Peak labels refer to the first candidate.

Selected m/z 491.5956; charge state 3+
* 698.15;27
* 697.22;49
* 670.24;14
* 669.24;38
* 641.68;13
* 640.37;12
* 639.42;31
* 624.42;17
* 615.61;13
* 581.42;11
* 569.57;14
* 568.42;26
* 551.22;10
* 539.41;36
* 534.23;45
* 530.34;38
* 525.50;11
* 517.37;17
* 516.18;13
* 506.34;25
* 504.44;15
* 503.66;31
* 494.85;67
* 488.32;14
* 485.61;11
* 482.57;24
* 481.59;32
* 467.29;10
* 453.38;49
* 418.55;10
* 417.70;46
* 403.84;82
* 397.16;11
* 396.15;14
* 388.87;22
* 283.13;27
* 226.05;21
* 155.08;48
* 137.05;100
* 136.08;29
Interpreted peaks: 155.08 (y1), 226.05 (y2), 283.13 (y3), 396.15 (y4), 467.29 (y5), 568.42 (y6), 639.42 (y7), 388.87 (y8^2+), 534.23 (b4), 697.22 (b5), 417.70 (b6^2+), 453.38 (b7^2+), 503.66 (b8^2+), 539.41 (b9^2+), 624.42 (b11^2+), 137.05 (y1-H2O), 516.18 (b4-H2O), 494.85 (b8-H2O^2+), 485.61 (precursor-H2O^3+), 136.08 (imm. Y), 640.37 (y7 isotope), 698.15 (b5 isotope)
Proposed peptide: TR[+10.0083]EHYHATALGAK[+8.0142] (confident, 99%)
Modified residues: a heavy SILAC label on R2 and a heavy SILAC label on K13; Share of listed intensity explained: 65%; Bond coverage: 9 of 12; From protein: RNA polymerase II subunit A C-terminal domain phosphatase (CTDP1, Q9Y5B0); Precursor neutral mass: 1471.765 Da

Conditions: Sampled organism(s): Homo sapiens. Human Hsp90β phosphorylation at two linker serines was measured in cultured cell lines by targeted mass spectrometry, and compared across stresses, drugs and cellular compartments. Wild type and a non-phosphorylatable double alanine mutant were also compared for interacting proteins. Recorded on Orbitrap Fusion. Low-resolution MS/MS; allow 0.5 m/z on fragment masses.